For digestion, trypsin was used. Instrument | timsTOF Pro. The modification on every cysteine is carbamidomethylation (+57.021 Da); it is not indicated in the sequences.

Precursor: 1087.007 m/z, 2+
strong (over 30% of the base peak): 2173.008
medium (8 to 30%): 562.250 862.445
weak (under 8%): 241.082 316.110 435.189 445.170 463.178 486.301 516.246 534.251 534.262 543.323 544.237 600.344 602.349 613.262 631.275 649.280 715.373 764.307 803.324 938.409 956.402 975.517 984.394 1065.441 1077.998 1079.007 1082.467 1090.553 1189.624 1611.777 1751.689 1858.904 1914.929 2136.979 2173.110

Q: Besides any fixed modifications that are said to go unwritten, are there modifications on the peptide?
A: Nope.

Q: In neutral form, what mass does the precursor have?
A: (m/z − 1.00728) × 2 = 2171.999 Da.

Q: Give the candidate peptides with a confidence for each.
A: EEGFVSDGYVDIFDGGPTLR - 99%

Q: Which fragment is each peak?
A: 241.08 [b2-H2O] | 316.11 [b3] | 435.19 [a4] | 445.17 [b4-H2O] | 463.18 [b4] | 486.30 [y4] | 534.25 [a5] | 543.32 [y5] | 544.24 [b5-H2O] | 562.25 [b5] | 600.34 [y6] | 631.28 [b6-H2O] | 649.28 [b6] | 715.37 [y7] | 764.31 [b7] | 803.32 [b8-H2O] | 862.45 [y8] | 956.40 [a9] | 975.52 [y9] | 984.39 [b9] | 1065.44 [b10-H2O] | 1078.00 [prec-H2O²⁺] | 1090.55 [y10] | 1189.62 [y11] | 1611.78 [y15] | 1914.93 [y18] | 2173.01 [prec]

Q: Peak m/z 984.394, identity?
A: m/z 984.394 is b9: the first 9 residues (EEGFVSDGY), charge 1+.